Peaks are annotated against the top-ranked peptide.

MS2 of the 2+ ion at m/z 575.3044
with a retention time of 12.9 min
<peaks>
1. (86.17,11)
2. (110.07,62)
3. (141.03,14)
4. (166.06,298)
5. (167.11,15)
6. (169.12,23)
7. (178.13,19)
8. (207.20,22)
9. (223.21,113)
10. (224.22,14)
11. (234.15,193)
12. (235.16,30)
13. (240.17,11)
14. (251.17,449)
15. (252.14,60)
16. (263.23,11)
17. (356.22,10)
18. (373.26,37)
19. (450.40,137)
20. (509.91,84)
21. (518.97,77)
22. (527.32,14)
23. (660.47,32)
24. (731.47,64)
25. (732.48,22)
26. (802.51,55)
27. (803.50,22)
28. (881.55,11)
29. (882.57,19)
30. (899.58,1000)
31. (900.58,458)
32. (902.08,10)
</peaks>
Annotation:
| m/z | ion |
|---|---|
| 373.26 | y_3 |
| 660.47 | y_6 |
| 731.47 | y_7 |
| 802.51 | y_8 |
| 899.58 | y_9 |
| 450.40 | y_9++ |
| 518.97 | y_10++ |
| 251.17 | b_2 |
| 881.55 | y_9-H2O |
| 509.91 | y_10-H2O++ |
| 234.15 | b_2-NH3 |
| 223.21 | a_2 |
| 110.07 | imm(H) |
| 732.48 | y_7 M+1 |
| 803.50 | y_8 M+1 |
| 900.58 | y_9 M+1 |
Putative peptide: IHPAAGTEPTR
Confidence: 0.99
Runners-up: none
Modifications: none
Calculated monoisotopic mass: 1148.5938 Da
Explained intensity: 83%
Backbone bonds with an ion: 6 of 10
Organism: Toxoplasma gondii
Precursor neutral mass: 1148.594 Da
Stretches of unproven order: G6-E8, P9-R11

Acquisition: Material from Toxoplasma gondii was analysed. Cleaved with trypsin. Mass spectrometer: Orbitrap Eclipse. Fragment tolerance: 0.5 m/z.